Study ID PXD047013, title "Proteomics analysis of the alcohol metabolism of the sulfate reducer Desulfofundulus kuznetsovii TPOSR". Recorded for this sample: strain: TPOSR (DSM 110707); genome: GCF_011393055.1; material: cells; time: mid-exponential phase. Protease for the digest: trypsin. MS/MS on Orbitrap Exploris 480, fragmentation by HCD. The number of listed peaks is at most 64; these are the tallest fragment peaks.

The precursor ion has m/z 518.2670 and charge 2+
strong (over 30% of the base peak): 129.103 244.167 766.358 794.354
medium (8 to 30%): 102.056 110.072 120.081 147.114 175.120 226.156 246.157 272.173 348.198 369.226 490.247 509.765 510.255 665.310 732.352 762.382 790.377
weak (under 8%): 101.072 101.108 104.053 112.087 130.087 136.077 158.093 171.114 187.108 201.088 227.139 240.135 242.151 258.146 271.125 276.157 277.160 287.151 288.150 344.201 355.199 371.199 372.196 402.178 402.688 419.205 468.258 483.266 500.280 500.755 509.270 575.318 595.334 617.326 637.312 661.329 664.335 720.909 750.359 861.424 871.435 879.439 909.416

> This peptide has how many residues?
Its length is 8 residues.

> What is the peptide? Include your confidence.
FRDIEEAR
P(correct): 0.98

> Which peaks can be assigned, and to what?
175.12	y1
246.16	y2
617.33	y5
732.35	y6
419.21	b3
661.33	b5
790.38	b6
861.42	b7
158.09	y1-NH3
871.44	y7-NH3
287.15	b2-NH3
402.18	b3-NH3
762.38	a6
102.06	E immonium
112.09	R-NH3 immonium
120.08	F immonium

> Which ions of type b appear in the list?
b3, b5, b6 and b7.

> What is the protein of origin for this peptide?
Histidinol-phosphatase (SAMN02745219_00960, A0A1M6DLH7, Desulfofundulus thermosubterraneus), residues 75 to 82.

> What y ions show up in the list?
y1, y2, y5 and y6.

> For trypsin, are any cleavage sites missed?
1 found, after R2.